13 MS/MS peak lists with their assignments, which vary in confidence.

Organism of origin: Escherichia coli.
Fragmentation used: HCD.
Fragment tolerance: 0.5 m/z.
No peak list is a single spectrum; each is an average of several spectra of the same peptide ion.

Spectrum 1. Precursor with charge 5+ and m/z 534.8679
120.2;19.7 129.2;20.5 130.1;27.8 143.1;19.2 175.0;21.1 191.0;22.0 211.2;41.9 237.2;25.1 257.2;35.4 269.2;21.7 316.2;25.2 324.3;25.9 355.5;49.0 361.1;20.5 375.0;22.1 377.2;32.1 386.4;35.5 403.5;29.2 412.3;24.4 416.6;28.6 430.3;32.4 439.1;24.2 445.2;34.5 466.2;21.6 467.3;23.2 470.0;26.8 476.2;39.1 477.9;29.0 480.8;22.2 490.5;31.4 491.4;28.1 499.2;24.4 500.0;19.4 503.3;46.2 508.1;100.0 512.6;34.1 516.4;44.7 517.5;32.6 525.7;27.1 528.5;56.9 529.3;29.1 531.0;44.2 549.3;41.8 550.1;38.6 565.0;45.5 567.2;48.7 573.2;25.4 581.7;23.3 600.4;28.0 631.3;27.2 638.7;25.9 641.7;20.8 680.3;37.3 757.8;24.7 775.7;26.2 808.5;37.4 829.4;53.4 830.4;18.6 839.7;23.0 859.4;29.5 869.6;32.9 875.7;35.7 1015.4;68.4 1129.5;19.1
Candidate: VHSAATIAGIAFANAFLGVC(mmts)HSMAHK 0.99
Bond coverage: 12 of 25
Explained peaks: 1015.4 y(9), 567.2 b(6), 565.0 y(10)++, 808.5 b(9), 680.3 b(7), 875.7 y(16)++, 430.3 y(7)++, 377.2 b(4)-H2O, 859.4 y(7), 130.1 y(1)-NH3, 324.3 b(3), 573.2 y(5), 237.2 b(2), 839.7 y(15)++, 466.2 b(5), 129.2 y(1)-H2O, 120.2 immonium F

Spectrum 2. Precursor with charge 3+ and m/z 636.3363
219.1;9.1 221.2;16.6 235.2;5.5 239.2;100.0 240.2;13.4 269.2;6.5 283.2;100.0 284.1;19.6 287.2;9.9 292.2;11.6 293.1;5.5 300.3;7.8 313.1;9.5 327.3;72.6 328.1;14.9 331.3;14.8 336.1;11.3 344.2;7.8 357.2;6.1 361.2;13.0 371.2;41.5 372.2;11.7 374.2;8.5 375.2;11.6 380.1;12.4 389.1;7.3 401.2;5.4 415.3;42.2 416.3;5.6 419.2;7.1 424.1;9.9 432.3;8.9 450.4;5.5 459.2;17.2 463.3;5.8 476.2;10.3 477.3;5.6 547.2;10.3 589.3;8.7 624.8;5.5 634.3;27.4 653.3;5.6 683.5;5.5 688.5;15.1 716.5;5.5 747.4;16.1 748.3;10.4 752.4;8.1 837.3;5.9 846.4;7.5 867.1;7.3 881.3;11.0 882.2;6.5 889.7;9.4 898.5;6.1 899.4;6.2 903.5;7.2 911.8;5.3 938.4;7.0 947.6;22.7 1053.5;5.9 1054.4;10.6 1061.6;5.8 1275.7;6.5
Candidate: SLM(ox)QLVPIYVLSAN(deam)GER 0.99
Bond coverage: 9 of 16
Explained peaks: 634.3 y(6), 459.2 b(4)-NH3 or y(4)-NH3, 747.4 y(7), 688.5 b(6), 361.2 y(3), 547.2 y(5), 476.2 y(4) or b(4), 287.2 y(2)-NH3, 424.1 y(8)++, 589.3 b(5), 374.2 y(7)++, 344.2 y(3)-NH3, 846.4 y(8), 867.1 b(16)++, 898.5 b(8), 1061.6 b(9)

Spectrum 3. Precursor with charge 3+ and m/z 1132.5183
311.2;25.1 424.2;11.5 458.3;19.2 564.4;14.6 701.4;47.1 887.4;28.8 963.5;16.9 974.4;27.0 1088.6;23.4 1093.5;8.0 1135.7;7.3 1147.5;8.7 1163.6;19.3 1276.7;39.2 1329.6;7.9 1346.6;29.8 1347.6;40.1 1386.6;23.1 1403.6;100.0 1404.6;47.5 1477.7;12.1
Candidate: SIGALSPEAHEALAEAMNSIGGNSNSGEGGEDPAR 0.90
Bond coverage: 11 of 34
Explained peaks: 1403.6 y(15), 1404.6 y(15) M+1, 701.4 y(7), 1347.6 b(14) or b(28)++, 1276.7 b(13), 1346.6 y(14), 887.4 y(9), 974.4 y(10), 311.2 b(4)-H2O, 1088.6 y(11), 1386.6 y(15)-NH3, 1163.6 b(12), 458.3 y(4), 963.5 b(10), 1477.7 y(30)++, 424.2 b(5)-H2O, 1329.6 y(14)-NH3, 1135.7 a(12)

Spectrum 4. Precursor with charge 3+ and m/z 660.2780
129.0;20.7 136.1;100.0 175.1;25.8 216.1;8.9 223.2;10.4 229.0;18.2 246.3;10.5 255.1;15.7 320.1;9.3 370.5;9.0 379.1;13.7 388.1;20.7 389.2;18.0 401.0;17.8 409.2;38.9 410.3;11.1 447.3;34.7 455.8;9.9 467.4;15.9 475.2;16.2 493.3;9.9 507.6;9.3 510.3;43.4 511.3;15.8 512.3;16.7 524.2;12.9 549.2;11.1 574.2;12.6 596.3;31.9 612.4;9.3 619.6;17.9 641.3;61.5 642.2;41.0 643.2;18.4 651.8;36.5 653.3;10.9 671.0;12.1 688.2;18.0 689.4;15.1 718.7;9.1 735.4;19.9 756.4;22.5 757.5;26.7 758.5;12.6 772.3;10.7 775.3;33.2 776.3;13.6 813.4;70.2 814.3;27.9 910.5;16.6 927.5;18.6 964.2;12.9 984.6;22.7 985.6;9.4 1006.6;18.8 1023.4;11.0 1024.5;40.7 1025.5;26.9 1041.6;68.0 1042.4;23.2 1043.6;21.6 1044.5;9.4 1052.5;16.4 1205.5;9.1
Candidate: SKGN(deam)GENSYGGNGDMTYAR 0.95
Bond coverage: 14 of 18
Explained peaks: 136.1 immonium Y, 813.4 y(7), 1041.6 y(10), 641.3 y(5), 510.3 y(4), 1024.5 y(10)-NH3 or a(11), 409.2 y(3), 775.3 b(8), 814.3 y(7) M+1, 175.1 y(1), 1042.4 y(10) M+1, 984.6 y(9), 756.4 y(6), 735.4 b(15)++, 927.5 y(8), 688.2 b(7), 1052.5 b(11), 511.3 y(4) M+1, 776.3 b(8) M+1, 410.3 y(3) M+1, 246.3 y(2), 223.2 b(5)++, 985.6 y(9) M+1, 612.4 b(13)++, 1205.5 b(13)-H2O, 216.1 b(2)

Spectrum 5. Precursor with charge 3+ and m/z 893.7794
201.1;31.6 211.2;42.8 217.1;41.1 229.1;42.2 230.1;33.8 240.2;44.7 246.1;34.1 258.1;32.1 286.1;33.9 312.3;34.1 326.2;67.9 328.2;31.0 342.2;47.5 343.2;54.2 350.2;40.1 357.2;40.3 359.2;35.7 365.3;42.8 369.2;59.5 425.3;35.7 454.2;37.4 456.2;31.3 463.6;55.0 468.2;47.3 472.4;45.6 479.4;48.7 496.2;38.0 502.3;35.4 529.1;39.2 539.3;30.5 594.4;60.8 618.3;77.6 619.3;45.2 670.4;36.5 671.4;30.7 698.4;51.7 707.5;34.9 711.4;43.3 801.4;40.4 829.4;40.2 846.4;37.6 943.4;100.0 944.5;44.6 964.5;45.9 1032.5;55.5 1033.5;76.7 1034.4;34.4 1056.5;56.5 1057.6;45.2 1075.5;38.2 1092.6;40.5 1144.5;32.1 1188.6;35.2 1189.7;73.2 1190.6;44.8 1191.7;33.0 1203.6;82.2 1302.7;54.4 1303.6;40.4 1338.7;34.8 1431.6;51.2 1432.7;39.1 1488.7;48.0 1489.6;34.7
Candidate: TN(deam)REPVMNLSESEVQEQLDNL(+6)VK 0.99
Bond coverage: 14 of 22
Explained peaks: 943.4 b(8), 594.4 y(5), 1056.5 b(9), 698.4 b(6), 479.4 y(4), 1488.7 b(13), 964.5 y(8), 472.4 b(8)++, 1057.6 b(9) M+1, 944.5 b(8) M+1, 365.3 y(3), 217.1 b(2), 1092.6 y(9), 829.4 b(7), 502.3 b(4), 707.5 y(6), 1489.6 b(13) M+1, 246.1 y(2), 1191.7 y(10)

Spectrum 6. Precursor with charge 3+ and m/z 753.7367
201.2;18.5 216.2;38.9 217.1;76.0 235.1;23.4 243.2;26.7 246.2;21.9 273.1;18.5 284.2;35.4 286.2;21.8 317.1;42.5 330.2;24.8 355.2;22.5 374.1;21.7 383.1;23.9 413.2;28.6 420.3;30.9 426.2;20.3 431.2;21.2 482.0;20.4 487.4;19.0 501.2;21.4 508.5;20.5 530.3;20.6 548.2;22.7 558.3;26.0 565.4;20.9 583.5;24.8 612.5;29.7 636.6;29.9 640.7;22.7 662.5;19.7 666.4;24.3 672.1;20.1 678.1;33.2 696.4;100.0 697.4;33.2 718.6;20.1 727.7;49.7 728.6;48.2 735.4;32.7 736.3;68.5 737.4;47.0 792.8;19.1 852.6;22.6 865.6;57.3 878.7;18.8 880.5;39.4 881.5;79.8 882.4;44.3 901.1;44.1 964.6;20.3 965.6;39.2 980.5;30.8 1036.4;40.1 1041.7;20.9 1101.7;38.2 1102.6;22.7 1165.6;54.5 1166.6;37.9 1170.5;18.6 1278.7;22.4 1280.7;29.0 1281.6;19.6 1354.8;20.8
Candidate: TN(deam)VPHIFAIGDIVGQPMLAHK 0.95
Bond coverage: 7 of 20
Explained peaks: 696.4 y(6), 881.5 y(8) or b(8), 217.1 b(2), 284.2 y(2), 697.4 y(6) M+1, 980.5 y(9), 413.2 b(4), 640.7 b(12)++, 355.2 y(3), 718.6 b(14)++

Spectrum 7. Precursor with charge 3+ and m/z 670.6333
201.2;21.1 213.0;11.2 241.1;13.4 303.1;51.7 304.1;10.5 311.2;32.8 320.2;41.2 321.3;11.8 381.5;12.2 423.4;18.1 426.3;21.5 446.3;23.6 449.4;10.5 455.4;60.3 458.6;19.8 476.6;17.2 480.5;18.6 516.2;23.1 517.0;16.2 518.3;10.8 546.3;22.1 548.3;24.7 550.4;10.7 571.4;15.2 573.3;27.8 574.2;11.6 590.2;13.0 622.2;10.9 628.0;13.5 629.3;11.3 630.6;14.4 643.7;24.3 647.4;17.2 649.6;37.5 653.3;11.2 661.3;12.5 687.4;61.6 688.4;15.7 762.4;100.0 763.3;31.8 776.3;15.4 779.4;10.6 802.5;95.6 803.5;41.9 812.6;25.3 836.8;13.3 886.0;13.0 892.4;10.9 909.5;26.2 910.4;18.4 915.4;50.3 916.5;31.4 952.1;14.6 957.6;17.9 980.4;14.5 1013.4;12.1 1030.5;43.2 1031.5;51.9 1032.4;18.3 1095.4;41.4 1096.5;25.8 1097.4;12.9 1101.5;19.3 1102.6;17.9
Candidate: YRPETDM(ox)ADL(+6)DNFDSAK 0.90
Bond coverage: 7 of 16
Explained peaks: 762.4 b(6), 455.4 b(7)++, 915.4 y(8), 1030.5 y(9), 1095.4 b(9), 320.2 b(2), 763.3 b(6) M+1, 916.5 y(8) M+1, 909.5 b(7), 1096.5 b(9) M+1, 548.3 b(9)++, 516.2 y(9)++, 546.3 b(4), 201.2 y(2)-NH3, 1101.5 y(10), 910.4 b(7) M+1, 647.4 b(5), 980.4 b(8), 518.3 a(4)

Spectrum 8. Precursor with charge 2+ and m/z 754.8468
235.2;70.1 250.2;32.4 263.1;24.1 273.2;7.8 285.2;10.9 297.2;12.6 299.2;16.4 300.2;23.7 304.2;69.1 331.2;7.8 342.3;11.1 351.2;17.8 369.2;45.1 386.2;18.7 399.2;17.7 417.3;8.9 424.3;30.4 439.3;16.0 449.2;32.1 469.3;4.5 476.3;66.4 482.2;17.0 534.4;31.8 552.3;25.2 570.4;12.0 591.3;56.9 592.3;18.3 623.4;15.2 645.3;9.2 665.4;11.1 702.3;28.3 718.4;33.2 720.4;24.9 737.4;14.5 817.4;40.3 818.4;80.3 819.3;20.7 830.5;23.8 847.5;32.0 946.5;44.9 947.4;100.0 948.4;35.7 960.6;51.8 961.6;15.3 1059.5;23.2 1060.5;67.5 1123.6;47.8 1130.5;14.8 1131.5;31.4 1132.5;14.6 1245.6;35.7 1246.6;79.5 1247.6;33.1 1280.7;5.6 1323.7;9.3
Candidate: VYDALEVQN(deam)GN(deam)ER 0.99
Bond coverage: 8 of 12
Explained peaks: 947.4 y(8), 818.4 y(7), 1246.6 y(11), 235.2 a(2), 304.2 y(2), 1060.5 y(9), 476.3 y(4), 591.3 y(5), 948.4 y(8) M+1, 1247.6 y(11) M+1, 449.2 b(4), 1131.5 y(10), 702.3 y(6)-NH3, 263.1 b(2), 819.3 y(7) M+1, 592.3 y(5) M+1, 351.2 y(6)-H2O++, 1132.5 y(10) M+1

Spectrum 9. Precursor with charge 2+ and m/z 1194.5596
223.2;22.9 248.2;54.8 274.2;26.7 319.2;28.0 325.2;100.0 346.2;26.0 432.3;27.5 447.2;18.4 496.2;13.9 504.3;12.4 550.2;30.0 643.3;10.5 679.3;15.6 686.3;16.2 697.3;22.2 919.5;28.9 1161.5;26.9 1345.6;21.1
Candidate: TSYSEFLSQLANQYASC(cam)L(+6)KGD 0.60
Explained peaks: 550.2 b(5)-H2O, 919.5 y(8), 319.2 y(3), 1161.5 y(10), 697.3 b(6)-H2O, 1345.6 y(12)

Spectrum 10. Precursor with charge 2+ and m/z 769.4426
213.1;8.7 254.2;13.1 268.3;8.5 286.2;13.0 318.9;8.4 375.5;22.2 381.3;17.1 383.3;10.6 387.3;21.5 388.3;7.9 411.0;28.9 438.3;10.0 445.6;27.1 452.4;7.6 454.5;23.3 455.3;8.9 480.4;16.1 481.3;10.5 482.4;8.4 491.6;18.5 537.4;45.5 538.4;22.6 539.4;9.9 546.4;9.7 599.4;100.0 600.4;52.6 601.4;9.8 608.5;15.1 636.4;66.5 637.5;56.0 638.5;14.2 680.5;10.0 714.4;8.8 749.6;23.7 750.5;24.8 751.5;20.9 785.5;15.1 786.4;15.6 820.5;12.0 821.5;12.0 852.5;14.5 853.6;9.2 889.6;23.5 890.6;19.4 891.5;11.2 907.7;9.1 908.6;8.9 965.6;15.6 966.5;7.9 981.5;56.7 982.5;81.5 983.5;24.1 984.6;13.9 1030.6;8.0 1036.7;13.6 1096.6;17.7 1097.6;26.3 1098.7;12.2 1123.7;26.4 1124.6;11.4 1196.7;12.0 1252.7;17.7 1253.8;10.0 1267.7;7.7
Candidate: TAIESALTALETAL(+6)K 0.90
Bond coverage: 7 of 14
Explained peaks: 1123.7 y(11), 387.3 a(4), 1252.7 y(12), 965.6 y(9), 852.5 y(8), 1036.7 y(10), 286.2 b(3), 1124.6 y(11) M+1, 1253.8 y(12) M+1, 438.3 y(4), 680.5 y(6), 853.6 y(8) M+1, 268.3 b(3)-H2O, 966.5 y(9) M+1

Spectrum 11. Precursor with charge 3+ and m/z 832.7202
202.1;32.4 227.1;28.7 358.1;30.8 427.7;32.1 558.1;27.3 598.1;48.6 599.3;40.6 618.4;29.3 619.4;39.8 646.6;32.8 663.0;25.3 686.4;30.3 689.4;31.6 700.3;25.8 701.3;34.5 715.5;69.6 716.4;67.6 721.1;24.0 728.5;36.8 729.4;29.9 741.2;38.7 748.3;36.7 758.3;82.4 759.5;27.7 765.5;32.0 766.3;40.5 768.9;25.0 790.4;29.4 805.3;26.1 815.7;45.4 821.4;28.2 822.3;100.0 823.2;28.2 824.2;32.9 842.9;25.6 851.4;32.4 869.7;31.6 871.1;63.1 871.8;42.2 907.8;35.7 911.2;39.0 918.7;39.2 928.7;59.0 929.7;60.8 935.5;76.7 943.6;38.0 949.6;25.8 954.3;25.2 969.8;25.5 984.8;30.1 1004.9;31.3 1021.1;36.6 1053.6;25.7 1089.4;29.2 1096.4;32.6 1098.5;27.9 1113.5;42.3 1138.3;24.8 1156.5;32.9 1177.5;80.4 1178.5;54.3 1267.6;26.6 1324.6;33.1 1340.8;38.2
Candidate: SNN(deam)GSSPLVLWYNQLGM(ox)NDVDR 0.85
Bond coverage: 7 of 21
Explained peaks: 822.3 y(7), 758.3 b(8), 1177.5 y(10), 935.5 y(8), 1178.5 y(10) M+1, 1156.5 b(11), 202.1 b(2), 618.4 y(5), 823.2 y(7) M+1, 759.5 b(8) M+1, 805.3 y(7)-NH3

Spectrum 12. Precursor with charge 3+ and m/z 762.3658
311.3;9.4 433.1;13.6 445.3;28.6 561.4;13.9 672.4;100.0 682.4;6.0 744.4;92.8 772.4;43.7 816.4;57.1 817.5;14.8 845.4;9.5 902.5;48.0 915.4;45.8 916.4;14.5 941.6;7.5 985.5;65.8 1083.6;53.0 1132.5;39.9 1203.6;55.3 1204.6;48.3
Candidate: VPYIAQVMN(deam)DAPAVASTDYMK 0.90
Bond coverage: 6 of 20
Explained peaks: 672.4 b(6), 744.4 y(6), 985.5 y(9), 1203.6 b(11), 1204.6 b(11) M+1, 902.5 b(8), 1132.5 b(10), 445.3 a(4)

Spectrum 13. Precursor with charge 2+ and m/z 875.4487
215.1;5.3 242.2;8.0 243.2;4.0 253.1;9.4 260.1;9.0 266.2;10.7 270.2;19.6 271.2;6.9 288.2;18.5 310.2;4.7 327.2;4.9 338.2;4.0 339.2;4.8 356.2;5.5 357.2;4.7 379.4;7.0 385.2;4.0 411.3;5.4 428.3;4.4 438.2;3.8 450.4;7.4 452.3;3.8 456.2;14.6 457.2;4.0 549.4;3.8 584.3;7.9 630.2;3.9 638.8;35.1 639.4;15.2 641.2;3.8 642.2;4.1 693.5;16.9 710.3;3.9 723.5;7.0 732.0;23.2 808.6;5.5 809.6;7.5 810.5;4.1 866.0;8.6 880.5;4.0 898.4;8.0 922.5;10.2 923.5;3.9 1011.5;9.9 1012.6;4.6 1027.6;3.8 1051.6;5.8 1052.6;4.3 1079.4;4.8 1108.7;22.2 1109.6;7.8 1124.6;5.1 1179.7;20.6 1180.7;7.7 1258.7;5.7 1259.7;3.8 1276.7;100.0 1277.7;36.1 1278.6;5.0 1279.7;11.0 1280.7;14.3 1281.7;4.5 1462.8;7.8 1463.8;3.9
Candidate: WTWPAGENDGSVALL(+6)K 0.99
Bond coverage: 12 of 15
Explained peaks: 1276.7 y(13), 1277.7 y(13) M+1, 638.8 y(13)++, 732.0 y(14)++, 1108.7 y(11), 1179.7 y(12), 270.2 b(2)-H2O, 288.2 b(2), 693.5 y(7), 456.2 b(3)-H2O, 266.2 y(2), 922.5 y(9), 260.1 a(2), 1109.6 y(11) M+1, 1462.8 y(14), 1180.7 y(12) M+1, 450.4 y(4), 379.4 y(3), 1051.6 y(10), 1258.7 y(13)-H2O, 808.6 y(8), 1052.6 y(10) M+1, 642.2 b(5), 1463.8 y(14) M+1, 923.5 y(9) M+1, 549.4 y(5)